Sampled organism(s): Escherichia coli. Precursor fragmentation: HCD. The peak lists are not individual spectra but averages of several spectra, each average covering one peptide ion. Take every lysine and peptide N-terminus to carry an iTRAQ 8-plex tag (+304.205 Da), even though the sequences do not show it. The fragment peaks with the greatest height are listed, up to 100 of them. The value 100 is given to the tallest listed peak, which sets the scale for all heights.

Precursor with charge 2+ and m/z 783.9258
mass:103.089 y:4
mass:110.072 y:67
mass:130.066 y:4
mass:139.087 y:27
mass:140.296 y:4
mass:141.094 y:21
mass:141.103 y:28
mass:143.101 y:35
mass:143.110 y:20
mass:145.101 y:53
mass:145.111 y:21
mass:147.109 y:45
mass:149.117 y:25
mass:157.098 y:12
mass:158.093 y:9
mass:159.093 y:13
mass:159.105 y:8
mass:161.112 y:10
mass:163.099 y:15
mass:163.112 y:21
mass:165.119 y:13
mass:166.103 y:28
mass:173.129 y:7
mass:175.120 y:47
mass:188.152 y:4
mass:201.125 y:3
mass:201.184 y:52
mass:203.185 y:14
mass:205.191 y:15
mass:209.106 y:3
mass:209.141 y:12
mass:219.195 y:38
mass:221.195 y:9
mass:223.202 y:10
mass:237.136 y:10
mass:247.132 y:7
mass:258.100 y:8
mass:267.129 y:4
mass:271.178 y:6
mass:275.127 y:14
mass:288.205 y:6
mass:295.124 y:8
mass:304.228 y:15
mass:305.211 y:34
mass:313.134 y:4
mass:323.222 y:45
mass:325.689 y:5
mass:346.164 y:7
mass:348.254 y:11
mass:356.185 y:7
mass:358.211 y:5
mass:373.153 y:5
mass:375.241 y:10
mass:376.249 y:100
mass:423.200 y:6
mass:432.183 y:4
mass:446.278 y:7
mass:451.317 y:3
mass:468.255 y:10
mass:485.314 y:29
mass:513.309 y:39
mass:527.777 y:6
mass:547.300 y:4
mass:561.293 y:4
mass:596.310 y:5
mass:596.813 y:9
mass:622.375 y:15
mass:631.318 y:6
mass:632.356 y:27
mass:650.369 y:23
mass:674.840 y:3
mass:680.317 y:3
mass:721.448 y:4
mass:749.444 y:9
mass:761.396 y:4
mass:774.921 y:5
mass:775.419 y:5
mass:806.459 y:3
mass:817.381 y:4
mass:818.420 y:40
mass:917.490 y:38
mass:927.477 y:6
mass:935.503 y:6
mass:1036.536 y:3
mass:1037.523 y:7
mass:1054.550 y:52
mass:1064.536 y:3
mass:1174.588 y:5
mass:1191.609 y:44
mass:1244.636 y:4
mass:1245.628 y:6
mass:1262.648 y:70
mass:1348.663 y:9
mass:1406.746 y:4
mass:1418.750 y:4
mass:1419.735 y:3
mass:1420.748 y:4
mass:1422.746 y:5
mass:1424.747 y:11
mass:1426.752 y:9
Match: AHHVGEWASLR
Chance of being right: 99%
Formula: C63[13C]7H107N22[15N]O18
Calculated monoisotopic mass: 1565.8370 Da
Share of listed intensity explained: 50%
Cleavages seen: 10 of 10
Organism: Escherichia coli
Residues whose order the peaks leave open: none
Fragment ions: b1 376.249; immonium H 110.072; y9 1054.550; y1 175.120; y10 1191.609; y7 818.420; b2 513.309; y8 917.490; intact tag 305.211; a2 485.314; y5 632.356; b3 650.369; a3 622.375; int HH 275.127; immonium W 159.093; int VG 157.098; int HV-CO 209.141; a1 348.254; b6++ 468.255; int HV 237.136; y3 375.241; y1-NH3 158.093; b8++ 596.813; b4 749.444; y9-NH3 1037.523; int HH-CO 247.132; y4 446.278; int SL-CO 173.129; b6 935.503; b9-H2O++ 631.318; y9++ 527.777; int HVGE 423.200; y2 288.205; y2-NH3 271.178; precursor-NH3++ 775.419; precursor-H2O++ 774.921; y10++ 596.310; y3-NH3 358.211; int GEW 373.153; y6 761.396; b7++ 561.293; a4 721.448; int SL 201.125; y9-H2O 1036.536; b5 806.459